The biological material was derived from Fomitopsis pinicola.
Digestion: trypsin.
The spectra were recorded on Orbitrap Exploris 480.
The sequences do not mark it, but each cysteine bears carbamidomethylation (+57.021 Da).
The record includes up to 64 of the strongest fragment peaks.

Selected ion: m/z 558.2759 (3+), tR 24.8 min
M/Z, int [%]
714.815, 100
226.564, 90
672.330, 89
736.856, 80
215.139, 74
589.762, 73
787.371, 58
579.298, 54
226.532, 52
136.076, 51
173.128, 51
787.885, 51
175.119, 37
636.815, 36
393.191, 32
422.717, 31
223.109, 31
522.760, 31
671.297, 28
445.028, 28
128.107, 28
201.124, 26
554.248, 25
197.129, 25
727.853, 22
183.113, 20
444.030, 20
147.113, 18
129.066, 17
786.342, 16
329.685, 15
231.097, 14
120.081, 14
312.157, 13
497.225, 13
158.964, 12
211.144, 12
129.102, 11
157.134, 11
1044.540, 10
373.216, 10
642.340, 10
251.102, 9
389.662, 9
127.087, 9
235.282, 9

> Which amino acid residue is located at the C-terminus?
Arginine, written R.

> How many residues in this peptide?
It contains 15 residues.

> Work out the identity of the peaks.
y(1)+ (175.119), y(3)+ (373.216), y(5)++ (329.685), y(7)++ (422.717), y(9)++ (522.760), y(10)++ (579.298), y(11)++ (636.815), y(12)++ (672.330), y(13)++ (736.856), y(14)++ (787.371), b(2)+ (201.124), y(13)-H2O++ (727.853), b(2)-H2O+ (183.113), b(3)-H2O+ (312.157), a(2)+ (173.128)

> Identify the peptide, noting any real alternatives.
VTEADIAEGEERPTR
Probability: 0.99

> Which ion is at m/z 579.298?
m/z: 579.298 | Ion: y(10)++ | Description: the last 10 residues (IAEGEERPTR), charge 2+

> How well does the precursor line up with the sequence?
Computed m/z 558.2761, giving -0.3 ppm error.

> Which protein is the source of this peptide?
F-box domain-containing protein (FOMPIDRAFT_1025219, S8DUP3, Fomitopsis schrenkii), residues 233 to 247.